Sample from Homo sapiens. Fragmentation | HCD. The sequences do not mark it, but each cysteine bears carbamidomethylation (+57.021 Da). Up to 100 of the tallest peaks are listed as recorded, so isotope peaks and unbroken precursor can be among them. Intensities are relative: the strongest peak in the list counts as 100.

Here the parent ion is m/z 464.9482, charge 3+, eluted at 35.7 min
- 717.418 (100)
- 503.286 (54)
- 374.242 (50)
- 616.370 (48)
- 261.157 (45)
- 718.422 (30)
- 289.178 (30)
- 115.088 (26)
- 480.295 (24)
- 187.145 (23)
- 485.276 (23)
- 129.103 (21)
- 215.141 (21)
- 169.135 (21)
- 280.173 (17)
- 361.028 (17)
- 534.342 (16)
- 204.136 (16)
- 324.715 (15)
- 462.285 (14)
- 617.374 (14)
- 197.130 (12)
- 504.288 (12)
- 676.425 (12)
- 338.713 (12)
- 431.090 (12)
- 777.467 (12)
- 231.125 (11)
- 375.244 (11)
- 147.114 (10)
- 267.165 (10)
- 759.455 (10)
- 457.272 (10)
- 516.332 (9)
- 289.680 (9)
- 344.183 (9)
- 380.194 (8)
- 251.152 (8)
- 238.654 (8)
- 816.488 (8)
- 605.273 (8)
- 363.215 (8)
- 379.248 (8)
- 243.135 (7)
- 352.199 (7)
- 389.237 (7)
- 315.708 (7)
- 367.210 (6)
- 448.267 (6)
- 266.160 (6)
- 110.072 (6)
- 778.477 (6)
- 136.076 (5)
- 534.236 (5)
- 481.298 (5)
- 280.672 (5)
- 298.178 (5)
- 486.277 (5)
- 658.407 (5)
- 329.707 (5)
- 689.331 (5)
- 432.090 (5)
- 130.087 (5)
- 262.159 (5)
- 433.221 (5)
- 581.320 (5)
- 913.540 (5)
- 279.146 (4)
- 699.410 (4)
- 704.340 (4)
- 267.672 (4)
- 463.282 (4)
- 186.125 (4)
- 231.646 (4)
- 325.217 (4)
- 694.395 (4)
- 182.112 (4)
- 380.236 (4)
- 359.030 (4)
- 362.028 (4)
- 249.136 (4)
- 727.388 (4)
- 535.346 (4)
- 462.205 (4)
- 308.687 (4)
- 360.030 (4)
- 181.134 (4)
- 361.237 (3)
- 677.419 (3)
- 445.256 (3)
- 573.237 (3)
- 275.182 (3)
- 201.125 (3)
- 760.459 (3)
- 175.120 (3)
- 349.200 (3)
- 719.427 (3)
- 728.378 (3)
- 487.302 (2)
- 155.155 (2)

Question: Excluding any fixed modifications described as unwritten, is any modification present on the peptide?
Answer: No, none.

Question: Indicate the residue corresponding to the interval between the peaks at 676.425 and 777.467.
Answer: For a gap of 101.042, the match is threonine (T), with residue mass 101.048.

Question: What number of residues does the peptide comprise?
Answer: Its length is 13 residues.

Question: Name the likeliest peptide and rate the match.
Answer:
- KHLTPVTLELGGK, probability 99%

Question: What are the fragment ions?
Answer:
m/z 147.114: y1
m/z 204.136: y2
m/z 261.157: y3
m/z 374.242: y4
m/z 503.286: y5
m/z 616.370: y6
m/z 308.687: y6^2+
m/z 717.418: y7
m/z 816.488: y8
m/z 913.540: y9
m/z 457.272: y9^2+
m/z 266.160: b2
m/z 379.248: b3
m/z 480.295: b4
m/z 289.178: b5^2+
m/z 676.425: b6
m/z 338.713: b6^2+
m/z 777.467: b7
m/z 389.237: b7^2+
m/z 129.103: y1-H2O
m/z 130.087: y1-NH3
m/z 186.125: y2-H2O
m/z 485.276: y5-H2O
m/z 699.410: y7-H2O
m/z 448.267: y9-H2O^2+
m/z 249.136: b2-NH3
m/z 361.237: b3-H2O
m/z 462.285: b4-H2O
m/z 231.646: b4-H2O^2+
m/z 280.173: b5-H2O^2+
m/z 658.407: b6-H2O
m/z 329.707: b6-H2O^2+
m/z 759.455: b7-H2O
m/z 380.236: b7-H2O^2+
m/z 169.135: int(PV-CO)
m/z 187.145: int(LT-CO)
m/z 197.130: int(PV)
m/z 201.125: int(VT)
m/z 215.141: int(LT)
m/z 243.135: int(LE)
m/z 251.152: int(HL)
m/z 298.178: int(TPV)
m/z 344.183: int(TLE)
m/z 352.199: int(HLT)
m/z 110.072: immonium H
m/z 262.159: y3 13C
m/z 280.672: b5-H2O^2+ 13C
m/z 289.680: b5^2+ 13C
m/z 375.244: y4 13C
m/z 481.298: b4 13C
m/z 486.277: y5-H2O 13C
m/z 504.288: y5 13C
m/z 617.374: y6 13C
m/z 718.422: y7 13C
m/z 719.427: y7 13C2
m/z 760.459: b7-H2O 13C
m/z 778.477: b7 13C

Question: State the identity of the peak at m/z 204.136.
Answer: The signal at m/z 204.136 corresponds to y2, namely the last 2 residues (GK), charge 1+.